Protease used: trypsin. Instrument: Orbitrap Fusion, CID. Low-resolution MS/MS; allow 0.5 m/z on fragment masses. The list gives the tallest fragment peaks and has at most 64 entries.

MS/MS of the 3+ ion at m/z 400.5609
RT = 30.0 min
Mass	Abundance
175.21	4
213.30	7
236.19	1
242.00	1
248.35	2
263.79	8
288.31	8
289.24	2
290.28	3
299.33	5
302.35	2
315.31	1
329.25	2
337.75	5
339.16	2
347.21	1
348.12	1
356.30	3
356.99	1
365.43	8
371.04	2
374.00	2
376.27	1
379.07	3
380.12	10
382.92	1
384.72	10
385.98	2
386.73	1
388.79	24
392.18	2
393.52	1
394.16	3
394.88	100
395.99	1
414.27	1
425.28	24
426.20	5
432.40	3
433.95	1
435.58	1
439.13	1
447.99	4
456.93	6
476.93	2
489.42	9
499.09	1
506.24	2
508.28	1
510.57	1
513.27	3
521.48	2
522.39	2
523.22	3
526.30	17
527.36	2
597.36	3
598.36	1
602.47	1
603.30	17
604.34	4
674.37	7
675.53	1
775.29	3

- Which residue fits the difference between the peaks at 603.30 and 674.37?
  The separation is 71.07, consistent with alanine (A) at residue mass 71.04.

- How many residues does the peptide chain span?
  It contains 9 residues.

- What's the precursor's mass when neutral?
  1198.661 Da, i.e. (m/z − 1.00728) × 3.

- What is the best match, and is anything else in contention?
  1. (+229.16)-TTGNATHIR (0.99)

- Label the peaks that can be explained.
  * 175.21 = y1
* 263.79 = y4^2+
* 288.31 = y2
* 299.33 = y5^2+
* 302.35 = b4^2+
* 337.75 = b5^2+
* 356.30 = y6^2+
* 384.72 = y7^2+
* 394.88 = parent-H2O^3+
* 425.28 = y3
* 432.40 = b2
* 456.93 = b7^2+
* 489.42 = b3
* 513.27 = b8^2+
* 526.30 = y4
* 527.36 = y4 isotope
* 597.36 = y5
* 598.36 = y5 isotope
* 603.30 = b4
* 604.34 = b4 isotope
* 674.37 = b5
* 675.53 = b5 isotope

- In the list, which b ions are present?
  b2, b3, b4, b5, b7 and b8.

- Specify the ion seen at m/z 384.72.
  Identity of m/z 384.72: y7^2+ - the last 7 residues (GNATHIR), charge 2+.

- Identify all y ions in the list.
  y1, y2, y3, y4, y5, y6 and y7.

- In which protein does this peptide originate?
  Vegetative incompatibility protein HET-E-1 (PAPYR_5770, A0ABQ8UKT9), residues 129 to 137.